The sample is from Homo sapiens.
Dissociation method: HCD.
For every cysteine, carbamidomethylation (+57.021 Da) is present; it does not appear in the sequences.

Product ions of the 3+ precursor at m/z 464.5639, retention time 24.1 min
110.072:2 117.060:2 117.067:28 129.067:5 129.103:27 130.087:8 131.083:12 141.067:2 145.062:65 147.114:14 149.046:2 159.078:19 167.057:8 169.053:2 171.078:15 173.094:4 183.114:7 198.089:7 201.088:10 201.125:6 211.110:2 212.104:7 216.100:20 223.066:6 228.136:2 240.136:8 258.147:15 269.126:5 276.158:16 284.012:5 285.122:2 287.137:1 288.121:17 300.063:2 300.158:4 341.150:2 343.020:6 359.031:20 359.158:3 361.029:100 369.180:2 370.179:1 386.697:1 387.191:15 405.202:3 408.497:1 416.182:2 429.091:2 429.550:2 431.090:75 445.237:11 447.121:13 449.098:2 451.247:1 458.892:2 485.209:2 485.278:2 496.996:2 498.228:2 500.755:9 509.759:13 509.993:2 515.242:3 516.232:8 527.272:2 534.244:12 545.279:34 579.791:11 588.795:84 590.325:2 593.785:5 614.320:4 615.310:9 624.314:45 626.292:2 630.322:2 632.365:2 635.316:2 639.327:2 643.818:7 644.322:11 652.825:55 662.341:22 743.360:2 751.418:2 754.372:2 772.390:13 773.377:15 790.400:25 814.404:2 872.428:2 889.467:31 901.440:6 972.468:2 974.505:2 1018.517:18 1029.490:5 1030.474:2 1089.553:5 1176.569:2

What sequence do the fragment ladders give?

A precursor at m/z 464.5639 with charge 3+ means a neutral mass of 1390.670 Da.

From a start of water plus a proton (19.018), the y ions read from the C-terminal end:
y1 147.114: +128.096 = K
y2 276.158: +129.044 = E
y3 405.202: +129.044 = E
y4 534.244: +129.042 = E
y5 662.341: +128.097 = K
y6 790.400: +128.059 = Q
y7 889.467: +99.067 = V
y8 1018.517: +129.050 = E
y9 1089.553: +71.036 = A
Difference between MH+ and the last y ion: 302.12 = a gap of unknown composition

Reading from the N-terminal end, the b series starts at a proton (1.007):
b2 145.062: +144.055 = a gap consistent with G + S
b3 216.100: +71.038 = A

Given the precursor mass, the b ion at 216.100 and the y ion at 1089.553 break bonds that are 87.03 apart: S

Putting the steps together: [gap 144.055]ASAEVQKEEEK. This is not a full sequence.

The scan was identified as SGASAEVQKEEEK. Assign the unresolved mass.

The gap of 144.055 is SG, calculated 144.053.
Peptide mass: 1390.658 Da (calculated).

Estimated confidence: 99%
Fragment annotation:
y1 147.114
y2 276.158
y3 405.202
y4 534.244
y5 662.341
y6 790.400
y7 889.467
y7(2+) 445.237
y8 1018.517
y8(2+) 509.759
y9 1089.553
y9(2+) 545.279
y10(2+) 588.795
y11(2+) 624.314
y12(2+) 652.825
b2 145.062
b3 216.100
y1-18 129.103
y1-17 130.087
y2-18 258.147
y3-18 387.191
y4-18 516.232
y6-18 772.390
y6-17 773.377
y6-18(2+) 386.697
y8-18(2+) 500.755
y10-18(2+) 579.791
y11-18(2+) 615.310
y12-18(2+) 643.818
b3-18 198.089
b4-18 285.122
a2 117.067
precursor-17(3+) 458.892
GA internal 129.067
AS-28 internal 131.083
AS-18 internal 141.067
AS internal 159.078
AE-28 internal 173.094
AE internal 201.088
VQ internal 228.136
GASA internal 287.137
SAE internal 288.121
AEV internal 300.158
ASAE internal 359.158
EVQK internal 485.278